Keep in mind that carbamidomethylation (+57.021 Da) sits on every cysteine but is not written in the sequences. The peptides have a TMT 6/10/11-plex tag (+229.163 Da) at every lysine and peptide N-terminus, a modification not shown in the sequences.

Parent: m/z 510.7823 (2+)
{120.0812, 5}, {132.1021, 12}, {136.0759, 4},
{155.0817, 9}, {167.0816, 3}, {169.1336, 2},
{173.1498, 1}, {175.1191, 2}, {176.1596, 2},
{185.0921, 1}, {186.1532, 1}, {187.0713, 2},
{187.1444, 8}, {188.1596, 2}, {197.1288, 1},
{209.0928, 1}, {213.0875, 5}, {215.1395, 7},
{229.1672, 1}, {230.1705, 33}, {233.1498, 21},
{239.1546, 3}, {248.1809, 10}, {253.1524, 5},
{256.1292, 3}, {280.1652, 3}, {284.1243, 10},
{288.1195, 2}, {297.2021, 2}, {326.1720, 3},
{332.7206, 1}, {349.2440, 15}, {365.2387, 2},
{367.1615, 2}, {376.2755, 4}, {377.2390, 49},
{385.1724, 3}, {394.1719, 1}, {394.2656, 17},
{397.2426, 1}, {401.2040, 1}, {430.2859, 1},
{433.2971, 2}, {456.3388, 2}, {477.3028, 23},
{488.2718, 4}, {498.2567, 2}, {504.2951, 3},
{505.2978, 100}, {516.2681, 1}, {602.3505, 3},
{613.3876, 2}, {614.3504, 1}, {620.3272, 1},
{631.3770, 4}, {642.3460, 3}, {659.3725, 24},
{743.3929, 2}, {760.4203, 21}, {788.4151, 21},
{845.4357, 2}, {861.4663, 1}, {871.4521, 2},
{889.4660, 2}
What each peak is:
120.0812  immonium F
132.1021  y1+
155.0817  int PG
187.0713  int GE
215.1395  y2-H2O+
230.1705  cleaved tag
233.1498  y2+
284.1243  int PGE
288.1195  int GET
349.2440  a1+
377.2390  b1+
385.1724  int PGET
401.2040  y4-H2O+
477.3028  a2+
488.2718  b2-NH3+
498.2567  y5-H2O+
505.2978  b2+
516.2681  y5+
602.3505  b3+
631.3770  a4+
642.3460  b4-NH3+
659.3725  b4+
760.4203  a5+
788.4151  b5+
861.4663  a6+
871.4521  b6-H2O+
889.4660  b6+
Sequence: FQPGETL [almost certain]
Modified residues: only the fixed ones | Chemical formula: C44[13C]4H74N9[15N]O14 | Error: +1.0 ppm | Intensity explained: 78% | Cleavages seen: 6 of 6 | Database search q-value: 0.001 | From protein: Ras GTPase-activating-like protein IQGAP1 (IQGAP1, P46940) | Organism: Homo sapiens | Termini: one end was not made by the enzyme | Residues the ladder does not order: none

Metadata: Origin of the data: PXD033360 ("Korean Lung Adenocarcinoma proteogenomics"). The sample was sourced from Homo sapiens. Sample conditions: material: lung tissue; clinical group: never-smoker lung adenocarcinoma without EGFR or ALK alteration; extract: tryptic peptides, high-pH reversed-phase fraction, global proteome; fraction: 11. The proteins underwent trypsin digestion. Instrument: Q Exactive; fragmentation: HCD.